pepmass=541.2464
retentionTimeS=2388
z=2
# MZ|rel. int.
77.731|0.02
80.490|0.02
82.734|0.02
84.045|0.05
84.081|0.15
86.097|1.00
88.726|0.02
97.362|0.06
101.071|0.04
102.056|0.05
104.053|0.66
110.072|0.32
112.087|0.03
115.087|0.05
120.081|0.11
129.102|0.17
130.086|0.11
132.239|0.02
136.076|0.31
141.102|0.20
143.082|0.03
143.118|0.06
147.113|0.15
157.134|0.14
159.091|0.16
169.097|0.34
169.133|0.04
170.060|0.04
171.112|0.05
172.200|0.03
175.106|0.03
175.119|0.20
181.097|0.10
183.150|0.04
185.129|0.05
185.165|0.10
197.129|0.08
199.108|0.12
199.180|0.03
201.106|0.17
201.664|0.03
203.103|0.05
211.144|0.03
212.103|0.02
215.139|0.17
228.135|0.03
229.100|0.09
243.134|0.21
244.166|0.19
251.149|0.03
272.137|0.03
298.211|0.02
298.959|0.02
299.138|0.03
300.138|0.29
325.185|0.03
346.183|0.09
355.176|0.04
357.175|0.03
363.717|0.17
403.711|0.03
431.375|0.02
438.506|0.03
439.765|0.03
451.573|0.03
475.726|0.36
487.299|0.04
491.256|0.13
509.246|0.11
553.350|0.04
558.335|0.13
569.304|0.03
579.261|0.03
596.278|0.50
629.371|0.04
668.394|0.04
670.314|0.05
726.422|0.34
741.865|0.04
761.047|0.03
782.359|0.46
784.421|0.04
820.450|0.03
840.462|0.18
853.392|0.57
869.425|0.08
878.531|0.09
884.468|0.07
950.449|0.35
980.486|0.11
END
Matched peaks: 175.12 [y1+], 346.18 [y3+], 509.25 [y4+], 596.28 [y5+], 782.36 [y6+], 853.39 [y7+], 950.45 [y8+], 475.73 [y8++], 229.10 [b2+], 300.14 [b3+], 272.14 [y2-NH3+], 201.11 [a2+], 355.18 [int PAW], 104.05 [imm(M)], 112.09 [imm(R-NH3)], 136.08 [imm(Y)], 159.09 [imm(W)]
Peptide candidates:
  MPAWSYGNR (0.99)
PTMs: none
Calculated mass: 1080.4811 Da
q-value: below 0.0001
Protein's organism: Paracoccus denitrificans
Residues the ladder does not order: G7-N8
Probable second peptide in the scan: LENPAAALQR (2+, m/z 541.80): 243.13 [b2+], 357.18 [b3+], 487.30 [y4+], 558.34 [y5+], 629.37 [y6+], 726.42 [y7+], 840.46 [y8+]

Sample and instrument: Sample origin: Paracoccus denitrificans SD1. Conditions of this sample: material: cells. Protease: trypsin. Fragmentation was carried out by HCD, with Orbitrap Exploris 480 as the instrument.